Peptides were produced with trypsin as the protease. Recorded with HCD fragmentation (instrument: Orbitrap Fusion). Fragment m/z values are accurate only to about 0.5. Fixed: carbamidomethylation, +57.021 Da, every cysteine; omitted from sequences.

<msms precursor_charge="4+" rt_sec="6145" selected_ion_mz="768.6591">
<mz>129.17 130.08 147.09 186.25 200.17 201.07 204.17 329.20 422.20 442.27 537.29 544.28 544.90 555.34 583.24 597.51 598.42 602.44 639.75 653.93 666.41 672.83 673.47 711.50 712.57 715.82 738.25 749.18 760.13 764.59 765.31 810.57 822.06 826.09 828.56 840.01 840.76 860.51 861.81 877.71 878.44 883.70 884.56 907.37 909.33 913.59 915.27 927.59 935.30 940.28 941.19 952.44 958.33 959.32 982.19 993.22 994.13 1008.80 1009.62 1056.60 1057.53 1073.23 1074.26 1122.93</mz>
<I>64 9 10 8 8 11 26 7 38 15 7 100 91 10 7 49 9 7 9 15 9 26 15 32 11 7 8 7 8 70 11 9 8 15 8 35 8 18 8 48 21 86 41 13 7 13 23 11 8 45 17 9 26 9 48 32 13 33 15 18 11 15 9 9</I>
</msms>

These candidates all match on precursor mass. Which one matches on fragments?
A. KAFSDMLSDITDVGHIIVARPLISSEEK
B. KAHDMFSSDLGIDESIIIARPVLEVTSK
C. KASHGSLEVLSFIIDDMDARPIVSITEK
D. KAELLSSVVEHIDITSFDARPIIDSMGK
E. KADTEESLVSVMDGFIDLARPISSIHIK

KAELLSSVVEHIDITSFDARPIIDSMGK, labeled D.

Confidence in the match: 0.99
Peak labels: 147.09 -> y1, 204.17 -> y2, 422.20 -> y4, 537.29 -> y5, 860.51 -> y8, 544.28 -> y10++, 826.09 -> y15++, 883.70 -> y16++, 940.28 -> y17++, 1008.80 -> y18++, 672.83 -> y18+++, 1073.23 -> y19++, 715.82 -> y19+++, 1122.93 -> y20++, 840.01 -> y23+++, 877.71 -> y24+++, 915.27 -> y25+++, 958.33 -> y26+++, 982.19 -> y27+++, 200.17 -> b2, 329.20 -> b3, 442.27 -> b4, 555.34 -> b5, 828.56 -> b8, 927.59 -> b9, 1056.60 -> b10, 597.51 -> b11++, 653.93 -> b12++, 861.81 -> b16++, 993.22 -> b18++, 738.25 -> b20+++, 129.17 -> y1-H2O, 810.57 -> b8-H2O, 711.50 -> b13++ or b7-H2O, 1057.53 -> b10 iso1